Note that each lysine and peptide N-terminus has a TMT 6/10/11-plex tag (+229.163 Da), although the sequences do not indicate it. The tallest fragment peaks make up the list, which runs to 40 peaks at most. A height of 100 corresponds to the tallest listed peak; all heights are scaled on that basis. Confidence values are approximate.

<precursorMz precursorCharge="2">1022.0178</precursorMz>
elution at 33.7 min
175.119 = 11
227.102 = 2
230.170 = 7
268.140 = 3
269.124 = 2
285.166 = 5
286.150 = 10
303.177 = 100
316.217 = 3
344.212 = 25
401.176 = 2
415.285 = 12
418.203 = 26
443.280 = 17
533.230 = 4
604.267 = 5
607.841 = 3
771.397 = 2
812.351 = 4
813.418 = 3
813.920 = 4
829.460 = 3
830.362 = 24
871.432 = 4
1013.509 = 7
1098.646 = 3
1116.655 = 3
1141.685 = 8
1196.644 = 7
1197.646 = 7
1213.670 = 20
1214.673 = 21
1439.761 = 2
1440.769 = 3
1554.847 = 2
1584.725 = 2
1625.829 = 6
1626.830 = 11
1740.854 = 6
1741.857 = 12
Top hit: NVPTSTLRDPEADDQR, 99%
PTMs: only the fixed ones; Molecular formula: C81[13C]4H140N25[15N]O32; Theoretical neutral mass: 2042.0232 Da; Error: -1.0 ppm; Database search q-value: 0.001; Protein match: Cytochrome b-c1 complex subunit Rieske, mitochondrial (RFeSP, Q9VQ29); Stretches of unproven order: P3-T6, L7-R8, P10-E11
Peak assignments: y1 = 175.119 | y2 = 303.177 | y3 = 418.203 | y4 = 533.230 | y5 = 604.267 | y7 = 830.362 | b1 = 344.212 | b2 = 443.280 | b6 = 829.460 | b8 = 1098.646 | b9 = 1213.670 | b11 = 1439.761 | b13 = 1625.829 | b13 2+ = 813.418 | b14 = 1740.854 | y2-H2O = 285.166 | y2-NH3 = 286.150 | y3-NH3 = 401.176 | y7-H2O = 812.351 | b9-NH3 = 1196.644 | a1 = 316.217 | a2 = 415.285 | precursor-NH3 2+ = 1013.509 | internal PE = 227.102 | intact tag = 230.170 | b13 2+ M+1 = 813.920 | b9-NH3 M+1 = 1197.646 | b9 M+1 = 1214.673 | b11 M+1 = 1440.769 | b13 M+1 = 1626.830 | b14 M+1 = 1741.857

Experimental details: The sample was sourced from Drosophila melanogaster. Sample conditions: run type: fraction series; strain: w1118; material: thorax (skeletal muscle), male; mixed conditions: age 1 week and 8 weeks; fraction: 3. Digestion enzyme: trypsin. These are HCD spectra acquired on Orbitrap Fusion.